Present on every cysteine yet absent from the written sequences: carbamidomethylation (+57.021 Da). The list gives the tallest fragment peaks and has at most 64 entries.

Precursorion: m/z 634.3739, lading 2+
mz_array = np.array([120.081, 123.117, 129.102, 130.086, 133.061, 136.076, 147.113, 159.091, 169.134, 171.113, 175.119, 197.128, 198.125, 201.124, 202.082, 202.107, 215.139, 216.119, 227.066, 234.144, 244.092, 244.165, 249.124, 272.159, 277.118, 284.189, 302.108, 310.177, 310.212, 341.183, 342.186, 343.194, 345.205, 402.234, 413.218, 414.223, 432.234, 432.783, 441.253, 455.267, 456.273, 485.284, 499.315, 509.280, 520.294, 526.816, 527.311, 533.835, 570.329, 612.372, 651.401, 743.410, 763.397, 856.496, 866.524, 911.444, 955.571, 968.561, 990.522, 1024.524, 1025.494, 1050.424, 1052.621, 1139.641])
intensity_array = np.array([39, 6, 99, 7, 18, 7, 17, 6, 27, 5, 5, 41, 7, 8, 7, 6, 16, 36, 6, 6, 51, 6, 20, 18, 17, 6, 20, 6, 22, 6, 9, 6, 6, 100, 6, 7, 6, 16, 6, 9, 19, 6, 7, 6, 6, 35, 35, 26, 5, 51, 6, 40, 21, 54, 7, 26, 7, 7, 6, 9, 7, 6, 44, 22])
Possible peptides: {"KSPVIMPIPGTK": "99%"}
Chemical formula: C58H102N14O15S
Theoretical neutral mass: 1266.7370 Da
Bonds covered: 8 of 11
Organism: Liquorilactobacillus hordei
Residues the ladder does not order: P7-I8, P9-T11
Peak identities: y1 = 147.11, y4 = 402.23, y6 = 612.37, y7 = 743.41, y8 = 856.50, y9 = 955.57, y10 = 1052.62, y10 2+ = 526.82, y11 = 1139.64, y11 2+ = 570.33, b8 = 866.52, y1-H2O = 129.10, y1-NH3 = 130.09, b2-H2O = 198.13, int. PVI = 310.21, int. IMP = 342.19, int. PVIM = 441.25, int. IMPI = 455.27

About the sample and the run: Sample conditions: organism: Liquorilactobacillus hordei; strain: TMW 1.1822; material: whole culture cells; treatment: none (single culture); time: 10 hour; medium: water kefir medium. Digest: trypsin. Which instrument and fragmentation? Q Exactive HF and HCD.